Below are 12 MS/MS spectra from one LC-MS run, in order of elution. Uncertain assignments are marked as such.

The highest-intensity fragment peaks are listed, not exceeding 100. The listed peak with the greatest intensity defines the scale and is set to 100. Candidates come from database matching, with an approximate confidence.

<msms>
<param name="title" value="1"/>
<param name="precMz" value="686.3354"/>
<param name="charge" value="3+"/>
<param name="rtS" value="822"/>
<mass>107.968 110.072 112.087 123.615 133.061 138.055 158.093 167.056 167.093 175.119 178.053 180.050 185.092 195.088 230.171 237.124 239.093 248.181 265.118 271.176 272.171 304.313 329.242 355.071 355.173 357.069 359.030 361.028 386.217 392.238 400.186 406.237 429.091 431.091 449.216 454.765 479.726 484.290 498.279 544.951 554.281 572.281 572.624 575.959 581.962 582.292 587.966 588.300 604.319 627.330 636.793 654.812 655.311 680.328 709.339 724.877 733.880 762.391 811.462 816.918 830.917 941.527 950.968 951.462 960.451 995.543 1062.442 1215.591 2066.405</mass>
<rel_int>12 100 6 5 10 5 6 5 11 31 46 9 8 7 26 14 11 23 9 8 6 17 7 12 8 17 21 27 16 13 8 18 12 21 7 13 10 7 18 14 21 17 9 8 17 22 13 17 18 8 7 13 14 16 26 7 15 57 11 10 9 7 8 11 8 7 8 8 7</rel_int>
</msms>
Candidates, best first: {"(+229.16)-RPGAAEPSPDGTTGHTYN": "favoured, 75%", "anything else": "outside chance, 25%"}
Precursor neutral mass: 2055.984 Da
Assigned peaks:
m/z 110.072: imm. H
m/z 762.391: b14(2+)
m/z 230.171: tag ion
m/z 406.237: b6(2+)
m/z 498.279: b8(2+)
m/z 604.319: b10(2+)
m/z 680.328: prec-H2O(3+)
m/z 733.880: b13(2+)
m/z 454.765: b7(2+)
m/z 811.462: b6
m/z 133.061: y1
m/z 830.917: b15(2+)
m/z 1062.442: y10
m/z 995.543: b8
m/z 724.877: b13-H2O(2+)
m/z 112.087: imm. R-NH3

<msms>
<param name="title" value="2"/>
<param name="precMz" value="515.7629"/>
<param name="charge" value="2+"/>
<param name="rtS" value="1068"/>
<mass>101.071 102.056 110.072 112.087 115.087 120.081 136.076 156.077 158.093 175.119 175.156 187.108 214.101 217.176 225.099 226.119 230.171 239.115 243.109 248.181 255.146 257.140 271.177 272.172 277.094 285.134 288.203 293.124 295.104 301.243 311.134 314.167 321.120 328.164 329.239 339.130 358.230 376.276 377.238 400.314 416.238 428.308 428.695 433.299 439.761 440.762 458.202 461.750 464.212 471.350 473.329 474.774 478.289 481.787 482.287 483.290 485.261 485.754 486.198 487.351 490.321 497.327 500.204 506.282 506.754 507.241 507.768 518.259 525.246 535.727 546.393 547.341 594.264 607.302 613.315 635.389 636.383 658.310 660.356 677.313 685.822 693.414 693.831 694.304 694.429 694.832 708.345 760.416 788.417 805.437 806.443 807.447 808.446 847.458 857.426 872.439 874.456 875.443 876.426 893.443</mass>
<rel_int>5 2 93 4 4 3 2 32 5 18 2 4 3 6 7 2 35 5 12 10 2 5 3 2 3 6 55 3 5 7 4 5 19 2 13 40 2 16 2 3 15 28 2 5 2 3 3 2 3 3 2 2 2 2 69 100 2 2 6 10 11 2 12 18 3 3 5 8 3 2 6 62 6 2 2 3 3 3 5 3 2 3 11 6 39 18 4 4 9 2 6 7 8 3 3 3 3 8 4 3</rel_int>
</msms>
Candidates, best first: not identified
Precursor neutral mass: 1029.511 Da

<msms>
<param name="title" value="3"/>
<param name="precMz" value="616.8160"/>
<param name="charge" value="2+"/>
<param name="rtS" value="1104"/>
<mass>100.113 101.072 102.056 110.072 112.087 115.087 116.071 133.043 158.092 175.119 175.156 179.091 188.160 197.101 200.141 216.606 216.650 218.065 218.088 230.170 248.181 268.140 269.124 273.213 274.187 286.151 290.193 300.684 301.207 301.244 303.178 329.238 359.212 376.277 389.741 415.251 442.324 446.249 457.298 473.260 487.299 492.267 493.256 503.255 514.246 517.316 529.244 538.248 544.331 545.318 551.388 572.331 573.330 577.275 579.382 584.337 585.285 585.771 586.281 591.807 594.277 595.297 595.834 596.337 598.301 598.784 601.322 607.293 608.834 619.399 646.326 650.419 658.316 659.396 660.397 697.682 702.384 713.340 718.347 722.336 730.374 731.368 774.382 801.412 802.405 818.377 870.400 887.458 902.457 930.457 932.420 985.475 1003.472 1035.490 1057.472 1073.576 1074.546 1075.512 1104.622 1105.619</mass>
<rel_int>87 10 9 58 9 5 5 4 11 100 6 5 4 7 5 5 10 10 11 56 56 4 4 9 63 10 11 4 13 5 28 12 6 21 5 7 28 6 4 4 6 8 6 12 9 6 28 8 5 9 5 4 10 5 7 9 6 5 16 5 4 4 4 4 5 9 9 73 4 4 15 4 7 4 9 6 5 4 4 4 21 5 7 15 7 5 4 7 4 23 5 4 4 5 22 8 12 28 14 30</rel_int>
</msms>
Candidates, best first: {"(+229.16)-ANWEAQ(+0.98)QR": "secure, 99%"}
Chemical formula: C50[13C]4H82N15[15N]O17 | Calculated monoisotopic mass: 1231.6148 Da | Precursor neutral mass: 1231.617 Da
Assigned peaks:
m/z 175.119: y1
m/z 230.170: tag ion
m/z 303.178: y2
m/z 930.457: b6
m/z 730.374: b4
m/z 801.412: b5
m/z 301.207: b1
m/z 503.255: y4
m/z 158.092: y1-NH3
m/z 101.072: imm. Q
m/z 286.151: y2-NH3
m/z 573.330: a3
m/z 601.322: b3
m/z 112.087: imm. R-NH3
m/z 273.213: a1
m/z 102.056: imm. E
m/z 415.251: b2
m/z 818.377: y6
m/z 932.420: y7
m/z 713.340: b4-NH3
m/z 902.457: a6

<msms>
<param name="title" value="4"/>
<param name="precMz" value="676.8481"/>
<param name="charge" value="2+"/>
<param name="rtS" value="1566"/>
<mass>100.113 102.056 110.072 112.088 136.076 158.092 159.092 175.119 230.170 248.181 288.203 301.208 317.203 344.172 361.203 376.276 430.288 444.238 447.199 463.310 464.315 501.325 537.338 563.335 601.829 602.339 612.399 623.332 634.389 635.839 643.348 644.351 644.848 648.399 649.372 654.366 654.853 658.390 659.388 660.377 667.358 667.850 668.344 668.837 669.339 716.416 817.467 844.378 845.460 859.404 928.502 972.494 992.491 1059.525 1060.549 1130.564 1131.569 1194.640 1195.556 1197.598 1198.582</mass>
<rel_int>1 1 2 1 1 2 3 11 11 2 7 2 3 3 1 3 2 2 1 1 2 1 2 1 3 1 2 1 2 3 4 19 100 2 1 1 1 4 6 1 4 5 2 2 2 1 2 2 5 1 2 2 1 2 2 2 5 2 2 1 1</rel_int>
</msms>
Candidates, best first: {"(+229.16)-SLATNEM(+15.99)WR": "probable, 90%"}
Chemical formula: C55[13C]4H94N15[15N]O18S | Calculated monoisotopic mass: 1351.6757 Da | Protein: Single-stranded DNA-binding protein, mitochondrial (Ssbp1, P28042) | Precursor neutral mass: 1351.682 Da
Assigned peaks:
m/z 644.848: prec-CH4SO(2+)
m/z 230.170: tag ion
m/z 175.119: y1
m/z 845.460: b6
m/z 344.172: y2-NH3
m/z 317.203: b1
m/z 159.092: imm. W
m/z 928.502: b7-CH4SO
m/z 430.288: b2
m/z 158.092: y1-NH3
m/z 444.238: y3-CH4SO
m/z 817.467: a6
m/z 972.494: y8-CH4SO
m/z 112.088: imm. R-NH3
m/z 716.416: b5
m/z 501.325: b3
m/z 859.404: y7-CH4SO
m/z 992.491: b7
m/z 361.203: y2
m/z 102.056: imm. E

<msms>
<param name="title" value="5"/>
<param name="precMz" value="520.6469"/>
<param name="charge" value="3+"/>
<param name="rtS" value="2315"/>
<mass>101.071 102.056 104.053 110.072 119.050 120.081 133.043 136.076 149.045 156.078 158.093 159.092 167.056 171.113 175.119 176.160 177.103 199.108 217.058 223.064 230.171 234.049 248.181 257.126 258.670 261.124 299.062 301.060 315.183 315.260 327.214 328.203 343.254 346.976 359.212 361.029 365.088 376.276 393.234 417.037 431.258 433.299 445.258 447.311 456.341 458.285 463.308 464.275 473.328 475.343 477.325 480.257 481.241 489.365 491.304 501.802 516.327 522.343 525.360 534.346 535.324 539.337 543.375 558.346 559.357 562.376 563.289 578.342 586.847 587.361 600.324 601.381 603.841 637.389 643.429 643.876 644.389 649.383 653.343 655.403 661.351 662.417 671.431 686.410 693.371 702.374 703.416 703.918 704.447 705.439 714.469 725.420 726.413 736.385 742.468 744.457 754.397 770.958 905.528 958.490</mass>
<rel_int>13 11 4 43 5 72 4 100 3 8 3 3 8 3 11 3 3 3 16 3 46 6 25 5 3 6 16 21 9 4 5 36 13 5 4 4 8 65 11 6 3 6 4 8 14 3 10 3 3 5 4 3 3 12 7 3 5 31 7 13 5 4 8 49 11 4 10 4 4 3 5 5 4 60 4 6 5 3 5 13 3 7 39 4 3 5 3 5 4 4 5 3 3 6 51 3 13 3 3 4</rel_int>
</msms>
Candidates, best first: {"(+229.16)-IISQAYPE(-18.01)AK(+229.16)": "probable, 90%"}
Chemical formula: C67[13C]8H120N14[15N]2O19 | Calculated monoisotopic mass: 1558.9125 Da | Precursor neutral mass: 1558.919 Da
Assigned peaks:
m/z 136.076: imm. Y
m/z 376.276: y1
m/z 637.389: y4-H2O
m/z 742.468: b5
m/z 558.346: y3
m/z 230.171: tag ion
m/z 671.431: b4
m/z 328.203: y4(2+)
m/z 456.341: b2
m/z 655.403: y4
m/z 101.071: imm. Q
m/z 343.254: b1
m/z 543.375: b3
m/z 447.311: y2
m/z 525.360: b3-H2O
m/z 261.124: int(YP)
m/z 714.469: a5
m/z 445.258: y6(2+)
m/z 315.260: a1
m/z 905.528: b6

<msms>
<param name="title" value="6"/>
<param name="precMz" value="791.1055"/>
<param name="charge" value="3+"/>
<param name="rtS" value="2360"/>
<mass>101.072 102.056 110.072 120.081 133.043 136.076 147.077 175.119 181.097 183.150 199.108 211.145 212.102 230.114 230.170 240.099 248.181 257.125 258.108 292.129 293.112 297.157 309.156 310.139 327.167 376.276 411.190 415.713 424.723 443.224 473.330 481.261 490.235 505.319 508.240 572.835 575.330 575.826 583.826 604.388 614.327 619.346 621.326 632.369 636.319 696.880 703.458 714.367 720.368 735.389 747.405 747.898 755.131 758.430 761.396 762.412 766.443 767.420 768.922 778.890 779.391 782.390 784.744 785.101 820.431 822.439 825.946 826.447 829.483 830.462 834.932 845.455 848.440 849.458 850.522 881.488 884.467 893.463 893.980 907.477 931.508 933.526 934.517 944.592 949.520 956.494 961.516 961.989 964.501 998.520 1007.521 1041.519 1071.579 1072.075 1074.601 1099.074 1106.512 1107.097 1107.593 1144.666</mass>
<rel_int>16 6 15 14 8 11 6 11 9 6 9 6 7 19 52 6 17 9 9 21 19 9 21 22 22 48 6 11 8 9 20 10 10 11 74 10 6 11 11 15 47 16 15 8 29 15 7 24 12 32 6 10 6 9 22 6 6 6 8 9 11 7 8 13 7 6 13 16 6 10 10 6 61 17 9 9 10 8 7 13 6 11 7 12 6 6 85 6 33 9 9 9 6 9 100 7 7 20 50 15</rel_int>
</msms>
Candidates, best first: {"(+229.16)-K(+229.16)VEEAEPEEFVVEK(+229.16) plus a sodium ion in place of a proton (+21.982 Da), site not determined": "probable, 90%"}
Precursor neutral mass: 2370.295 Da
Assigned peaks:
m/z 230.170: tag ion
m/z 376.276: y1
m/z 614.327: y8(2+)
m/z 714.367: y10(2+)
m/z 761.396: b9(2+)
m/z 604.388: y3
m/z 696.880: b8(2+)
m/z 1144.666: b6
m/z 120.081: imm. F
m/z 785.101: prec-H2O(3+)
m/z 944.592: b4
m/z 505.319: y2
m/z 779.391: y11(2+) 13C
m/z 834.932: b10(2+)
m/z 884.467: b11(2+)
m/z 572.835: b6(2+)
m/z 998.520: b13(2+)
m/z 778.890: y11(2+)
m/z 850.522: y5
m/z 703.458: y4
m/z 102.056: imm. E

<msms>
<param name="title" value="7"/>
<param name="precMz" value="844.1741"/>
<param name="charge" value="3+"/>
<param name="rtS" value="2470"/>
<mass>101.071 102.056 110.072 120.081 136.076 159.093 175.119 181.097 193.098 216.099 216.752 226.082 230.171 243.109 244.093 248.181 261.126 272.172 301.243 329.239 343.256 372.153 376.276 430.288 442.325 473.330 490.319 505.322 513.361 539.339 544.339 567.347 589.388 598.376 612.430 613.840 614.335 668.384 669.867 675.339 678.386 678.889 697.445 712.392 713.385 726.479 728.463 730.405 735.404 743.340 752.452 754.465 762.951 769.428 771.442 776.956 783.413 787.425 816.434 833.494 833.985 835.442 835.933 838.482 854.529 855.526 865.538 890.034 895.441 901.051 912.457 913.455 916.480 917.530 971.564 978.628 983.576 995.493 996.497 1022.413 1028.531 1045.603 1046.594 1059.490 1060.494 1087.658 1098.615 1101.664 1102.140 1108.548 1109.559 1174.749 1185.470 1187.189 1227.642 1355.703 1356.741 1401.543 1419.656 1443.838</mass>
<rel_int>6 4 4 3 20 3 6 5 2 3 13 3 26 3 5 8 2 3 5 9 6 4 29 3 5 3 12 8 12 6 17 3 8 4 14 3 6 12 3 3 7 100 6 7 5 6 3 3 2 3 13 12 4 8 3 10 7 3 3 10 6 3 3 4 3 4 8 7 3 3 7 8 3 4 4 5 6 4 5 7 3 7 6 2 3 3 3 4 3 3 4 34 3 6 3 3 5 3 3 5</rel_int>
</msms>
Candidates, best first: {"(+229.16)-VTHYK(+229.16)PGDPVILYVNK(+229.16)": "secure, 99%"}
Chemical formula: C111[13C]12H195N24[15N]3O29 | Calculated monoisotopic mass: 2529.4928 Da | Protein: Transmembrane 9 superfamily member 1 (Tm9sf1, Q66HF2) | Precursor neutral mass: 2529.500 Da
Assigned peaks:
m/z 678.889: b8(2+)
m/z 1174.749: y8
m/z 376.276: y1
m/z 230.171: tag ion
m/z 136.076: imm. Y
m/z 544.339: b5(2+)
m/z 752.452: y4
m/z 490.319: y2
m/z 833.494: b11(2+)
m/z 776.956: b10(2+)
m/z 329.239: b1
m/z 865.538: y5
m/z 589.388: y3
m/z 890.034: b12(2+)
m/z 712.392: b4-H2O
m/z 539.339: y7(2+)
m/z 1443.838: y11
m/z 978.628: y6
m/z 301.243: a1
m/z 971.564: b13(2+)
m/z 110.072: imm. H
m/z 567.347: b3
m/z 430.288: b2
m/z 1087.658: b5
m/z 730.405: b4
m/z 901.051: y12(2+)

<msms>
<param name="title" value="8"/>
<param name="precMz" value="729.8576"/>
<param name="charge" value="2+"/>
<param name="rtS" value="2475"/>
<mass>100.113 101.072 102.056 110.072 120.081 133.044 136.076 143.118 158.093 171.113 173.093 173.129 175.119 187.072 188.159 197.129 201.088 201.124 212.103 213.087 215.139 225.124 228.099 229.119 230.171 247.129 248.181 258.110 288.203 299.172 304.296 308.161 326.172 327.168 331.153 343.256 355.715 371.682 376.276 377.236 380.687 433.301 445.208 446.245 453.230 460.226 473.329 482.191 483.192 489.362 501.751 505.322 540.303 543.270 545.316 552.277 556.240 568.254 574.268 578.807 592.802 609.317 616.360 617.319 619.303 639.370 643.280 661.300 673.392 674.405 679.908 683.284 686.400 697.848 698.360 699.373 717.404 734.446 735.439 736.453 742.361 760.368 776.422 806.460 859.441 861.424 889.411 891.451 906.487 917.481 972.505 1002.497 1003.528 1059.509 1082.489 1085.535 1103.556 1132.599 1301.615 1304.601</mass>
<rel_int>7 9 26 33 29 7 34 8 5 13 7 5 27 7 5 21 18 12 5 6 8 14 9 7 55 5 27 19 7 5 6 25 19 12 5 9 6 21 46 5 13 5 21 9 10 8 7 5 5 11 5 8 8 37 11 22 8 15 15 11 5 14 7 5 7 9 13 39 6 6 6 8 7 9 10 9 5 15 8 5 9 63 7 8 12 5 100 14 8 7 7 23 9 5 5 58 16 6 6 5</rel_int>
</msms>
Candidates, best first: {"(+229.16)-FYVHN(+0.98)DMFR": "favoured, 80%", "anything else": "outside chance, 20%"}
Precursor neutral mass: 1457.701 Da
Assigned peaks:
m/z 230.171: tag ion
m/z 136.076: imm. Y
m/z 110.072: imm. H
m/z 120.081: imm. F
m/z 175.119: y1
m/z 568.254: y4
m/z 891.451: b5
m/z 453.230: y3
m/z 639.370: b3
m/z 683.284: y5
m/z 540.303: b2
m/z 776.422: b4
m/z 158.093: y1-NH3
m/z 377.236: b1
m/z 1082.489: y8

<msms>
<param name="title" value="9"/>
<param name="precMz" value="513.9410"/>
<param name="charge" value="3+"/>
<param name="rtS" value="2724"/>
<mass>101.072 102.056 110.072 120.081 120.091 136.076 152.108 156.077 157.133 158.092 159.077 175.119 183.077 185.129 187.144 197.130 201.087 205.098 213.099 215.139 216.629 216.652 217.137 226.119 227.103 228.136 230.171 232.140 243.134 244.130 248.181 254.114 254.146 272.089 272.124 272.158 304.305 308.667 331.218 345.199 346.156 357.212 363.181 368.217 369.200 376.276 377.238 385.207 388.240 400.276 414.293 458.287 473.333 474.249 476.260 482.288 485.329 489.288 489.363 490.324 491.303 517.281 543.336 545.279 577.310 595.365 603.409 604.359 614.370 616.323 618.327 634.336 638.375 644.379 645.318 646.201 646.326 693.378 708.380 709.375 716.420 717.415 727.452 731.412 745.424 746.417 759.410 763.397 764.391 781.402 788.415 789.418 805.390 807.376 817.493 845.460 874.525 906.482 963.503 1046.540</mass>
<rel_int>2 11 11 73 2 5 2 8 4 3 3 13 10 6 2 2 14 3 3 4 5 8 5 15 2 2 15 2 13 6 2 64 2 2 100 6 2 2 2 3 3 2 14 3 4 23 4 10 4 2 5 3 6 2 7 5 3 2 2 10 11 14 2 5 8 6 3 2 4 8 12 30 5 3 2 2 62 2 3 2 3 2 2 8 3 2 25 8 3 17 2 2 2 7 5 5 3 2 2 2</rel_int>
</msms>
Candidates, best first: {"(+229.16)-TGEEIFGTIGMR": "secure, 99%"}
Chemical formula: C64[13C]4H111N16[15N]O21S | Calculated monoisotopic mass: 1538.7966 Da | Precursor neutral mass: 1538.801 Da
Assigned peaks:
m/z 120.081: imm. F
m/z 646.326: b4
m/z 634.336: y6
m/z 759.410: b5
m/z 781.402: y7
m/z 230.171: tag ion
m/z 517.281: b3
m/z 363.181: y3
m/z 175.119: y1
m/z 618.327: a4
m/z 102.056: imm. E
m/z 577.310: y5
m/z 616.323: y6-H2O
m/z 763.397: y7-H2O
m/z 731.412: a5
m/z 388.240: b2
m/z 158.092: y1-NH3
m/z 346.156: y3-NH3
m/z 331.218: b1
m/z 308.667: y6-H2O(2+)
m/z 963.503: b7
m/z 489.288: a3
m/z 906.482: b6
m/z 1046.540: b8-H2O

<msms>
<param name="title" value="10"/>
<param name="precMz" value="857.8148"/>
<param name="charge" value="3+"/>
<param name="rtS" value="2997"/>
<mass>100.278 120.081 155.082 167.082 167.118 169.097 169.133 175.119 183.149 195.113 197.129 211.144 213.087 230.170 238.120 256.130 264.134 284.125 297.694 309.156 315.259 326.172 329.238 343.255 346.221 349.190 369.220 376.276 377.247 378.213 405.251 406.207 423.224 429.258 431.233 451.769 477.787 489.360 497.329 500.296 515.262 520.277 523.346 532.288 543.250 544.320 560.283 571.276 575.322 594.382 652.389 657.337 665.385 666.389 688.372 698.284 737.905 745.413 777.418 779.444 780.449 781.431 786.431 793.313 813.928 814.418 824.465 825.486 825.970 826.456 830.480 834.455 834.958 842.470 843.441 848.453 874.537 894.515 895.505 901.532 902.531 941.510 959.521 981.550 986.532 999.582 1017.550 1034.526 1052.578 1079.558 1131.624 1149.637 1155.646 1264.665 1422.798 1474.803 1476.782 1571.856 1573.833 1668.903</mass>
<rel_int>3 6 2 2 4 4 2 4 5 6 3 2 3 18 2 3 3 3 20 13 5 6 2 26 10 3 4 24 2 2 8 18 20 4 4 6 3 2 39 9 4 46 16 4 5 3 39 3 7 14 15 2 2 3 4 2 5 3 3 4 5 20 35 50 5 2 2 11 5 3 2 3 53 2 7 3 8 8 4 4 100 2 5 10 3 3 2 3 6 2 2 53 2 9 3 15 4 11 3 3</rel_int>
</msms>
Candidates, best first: {"(+229.16)-LPGPPPNPPPIDPASLEEFK(+229.16) isolated at M+1": "secure, 99%"}
Chemical formula: C115[13C]8H190N24[15N]2O33 | Calculated monoisotopic mass: 2569.4198 Da | Protein: Plasmalemma vesicle-associated protein (Plvap, Q9WV78) | Precursor neutral mass: 2570.423 Da (M+1 peak)
Assigned peaks:
m/z 902.531: b7
m/z 1149.637: y8
m/z 834.958: y13(2+)
m/z 520.277: int(PPPID)
m/z 560.283: int(PGPPPN)
m/z 497.329: b3
m/z 786.431: y12(2+)
m/z 343.255: b1
m/z 376.276: y1
m/z 423.224: int(PPID)
m/z 781.431: y4
m/z 406.207: int(PPPN)
m/z 230.170: tag ion
m/z 523.346: y2
m/z 652.389: y3
m/z 1474.803: y11
m/z 594.382: b4
m/z 309.156: int(PPN)
m/z 1571.856: y12
m/z 981.550: y6
m/z 1264.665: y9
m/z 894.515: y5
m/z 874.537: a7
m/z 405.251: int(PPPI)
m/z 575.322: y8(2+)
m/z 195.113: int(PP)
m/z 1052.578: y7
m/z 120.081: imm. F
m/z 326.172: int(PID)
m/z 183.149: int(PI-CO)
m/z 737.905: y11(2+)
m/z 315.259: a1
m/z 167.118: int(PP-CO)
m/z 169.097: int(PA)
m/z 256.130: int(PAS)
m/z 349.190: int(PGPP)
m/z 284.125: int(DPA)
m/z 1668.903: y13
m/z 777.418: y12-H2O(2+)
m/z 213.087: int(DP)
m/z 999.582: b8
m/z 211.144: int(PI)
m/z 1131.624: y8-H2O
m/z 155.082: int(PG)
m/z 238.120: int(PAS-H2O)

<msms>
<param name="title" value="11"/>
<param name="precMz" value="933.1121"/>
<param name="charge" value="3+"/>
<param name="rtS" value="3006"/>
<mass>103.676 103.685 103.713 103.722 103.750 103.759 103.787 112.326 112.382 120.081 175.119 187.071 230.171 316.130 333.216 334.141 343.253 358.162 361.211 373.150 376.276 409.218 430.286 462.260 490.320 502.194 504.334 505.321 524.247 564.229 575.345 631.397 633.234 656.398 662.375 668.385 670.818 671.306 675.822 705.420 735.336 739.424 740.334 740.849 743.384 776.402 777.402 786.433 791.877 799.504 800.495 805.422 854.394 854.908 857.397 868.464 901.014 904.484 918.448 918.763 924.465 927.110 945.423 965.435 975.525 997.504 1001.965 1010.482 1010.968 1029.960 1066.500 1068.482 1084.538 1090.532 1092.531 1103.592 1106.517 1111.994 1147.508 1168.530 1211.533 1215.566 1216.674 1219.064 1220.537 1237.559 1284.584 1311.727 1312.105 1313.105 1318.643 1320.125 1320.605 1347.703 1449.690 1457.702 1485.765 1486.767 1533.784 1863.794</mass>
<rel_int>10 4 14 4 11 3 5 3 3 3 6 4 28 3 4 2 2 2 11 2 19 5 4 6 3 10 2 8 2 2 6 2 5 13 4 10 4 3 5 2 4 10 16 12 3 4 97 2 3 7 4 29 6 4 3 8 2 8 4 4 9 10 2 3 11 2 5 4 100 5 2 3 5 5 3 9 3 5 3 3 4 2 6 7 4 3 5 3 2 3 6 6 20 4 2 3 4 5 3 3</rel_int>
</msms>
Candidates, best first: no confident match
Precursor neutral mass: 2796.314 Da

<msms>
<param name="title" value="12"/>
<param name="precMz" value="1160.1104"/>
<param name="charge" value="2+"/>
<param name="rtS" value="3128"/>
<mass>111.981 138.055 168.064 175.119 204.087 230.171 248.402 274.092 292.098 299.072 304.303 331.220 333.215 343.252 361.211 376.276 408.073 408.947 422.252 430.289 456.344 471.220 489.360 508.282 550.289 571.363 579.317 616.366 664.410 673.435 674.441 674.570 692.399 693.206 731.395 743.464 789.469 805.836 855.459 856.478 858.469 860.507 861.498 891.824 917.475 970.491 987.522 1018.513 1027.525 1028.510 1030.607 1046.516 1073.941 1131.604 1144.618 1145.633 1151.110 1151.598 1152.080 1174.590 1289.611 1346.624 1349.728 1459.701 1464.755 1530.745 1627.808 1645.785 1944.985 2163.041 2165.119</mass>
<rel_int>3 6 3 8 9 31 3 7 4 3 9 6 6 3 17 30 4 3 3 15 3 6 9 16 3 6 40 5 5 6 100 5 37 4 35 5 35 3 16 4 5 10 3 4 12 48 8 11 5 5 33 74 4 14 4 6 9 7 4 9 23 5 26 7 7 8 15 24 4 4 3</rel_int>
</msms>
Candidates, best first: {"(+229.16)-MFAIYDGFDGLAN(+0.98)GQIK(+229.16)": "secure, 99%"}
Chemical formula: C101[13C]8H165N21[15N]2O30S | Calculated monoisotopic mass: 2318.2023 Da | Protein: ATP-dependent 6-phosphofructokinase, platelet type (Pfkp, P47860) | Precursor neutral mass: 2318.206 Da
Assigned peaks:
m/z 674.441: y4
m/z 970.491: b6
m/z 579.317: b3
m/z 692.399: b4
m/z 789.469: y5
m/z 1030.607: y8
m/z 230.171: tag ion
m/z 376.276: y1
m/z 1349.728: y11
m/z 1645.785: b13
m/z 1289.611: b9
m/z 361.211: b1
m/z 508.282: b2
m/z 855.459: b5
m/z 1627.808: y13
m/z 860.507: y6
m/z 1151.110: prec-H2O(2+)
m/z 489.360: y2
m/z 1174.590: b8
m/z 1530.745: b12
m/z 1464.755: y12
m/z 1151.598: prec-NH3(2+)
m/z 1459.701: b11
m/z 1145.633: y9
m/z 333.215: a1
m/z 1346.624: b10
m/z 1027.525: b7
m/z 664.410: a4

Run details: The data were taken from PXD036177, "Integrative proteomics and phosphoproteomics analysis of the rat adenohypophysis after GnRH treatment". Source species: Rattus norvegicus. The peptides come from proteins digested with trypsin. For these measurements the instrument was Q Exactive HF and fragmentation was done by HCD.